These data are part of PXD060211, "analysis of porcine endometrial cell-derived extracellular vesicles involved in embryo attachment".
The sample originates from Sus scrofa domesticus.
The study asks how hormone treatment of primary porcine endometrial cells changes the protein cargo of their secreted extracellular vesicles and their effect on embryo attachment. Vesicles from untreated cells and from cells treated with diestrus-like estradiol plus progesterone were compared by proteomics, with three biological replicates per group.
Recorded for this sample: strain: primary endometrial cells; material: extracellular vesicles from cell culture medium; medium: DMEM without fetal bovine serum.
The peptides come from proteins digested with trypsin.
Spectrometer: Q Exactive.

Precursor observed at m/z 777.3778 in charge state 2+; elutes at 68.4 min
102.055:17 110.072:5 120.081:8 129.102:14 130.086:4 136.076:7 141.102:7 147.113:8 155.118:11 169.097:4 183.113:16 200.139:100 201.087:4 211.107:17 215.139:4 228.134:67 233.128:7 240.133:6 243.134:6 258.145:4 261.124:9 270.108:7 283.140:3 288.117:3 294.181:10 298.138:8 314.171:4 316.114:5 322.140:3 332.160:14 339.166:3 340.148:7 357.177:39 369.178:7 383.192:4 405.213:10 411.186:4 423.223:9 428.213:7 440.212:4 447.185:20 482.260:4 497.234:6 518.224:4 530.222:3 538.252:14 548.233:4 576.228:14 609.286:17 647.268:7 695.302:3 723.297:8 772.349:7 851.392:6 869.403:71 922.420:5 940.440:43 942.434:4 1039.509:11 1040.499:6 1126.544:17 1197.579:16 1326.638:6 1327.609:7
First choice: NLEASVAPYADEFK
Posterior probability: 99%
Modified residues: none | Chemical formula: C70H104N16O24 | Precursor mass error: +0.1 ppm | Intensity explained: 85% | Backbone bonds with an ion: 12 of 13
Fragment annotation:
Imm-E 102.055
Imm-F 120.081
y1-H2O 129.102
y1-NH3 130.086
Imm-Y 136.076
int(AP-CO) 141.102
y1 147.113
int(AP) 169.097
a2 200.139
int(EA) 201.087
b2-NH3 211.107
int(LE-CO) 215.139
b2 228.134
int(PY-CO) 233.128
int(ASV-H2O) 240.133
int(LE) 243.134
int(ASV) 258.145
int(PY) 261.124
int(EAS-H2O) 270.108
int(EAS) 288.117
y2 294.181
int(LEA) 314.171
int(ADE) 316.114
int(APY) 332.160
b3-H2O 339.166
b3-NH3 340.148
b3 357.177
y3-H2O 405.213
b4-NH3 411.186
y3 423.223
b4 428.213
int(PYAD) 447.185
b5-H2O 497.234
y4 538.252
int(PYADE) 576.228
y5 609.286
int(PYADEF) 723.297
y6 772.349
y7-H2O 851.392
y7 869.403
y8 940.440
y9 1039.509
y10 1126.544
y11 1197.579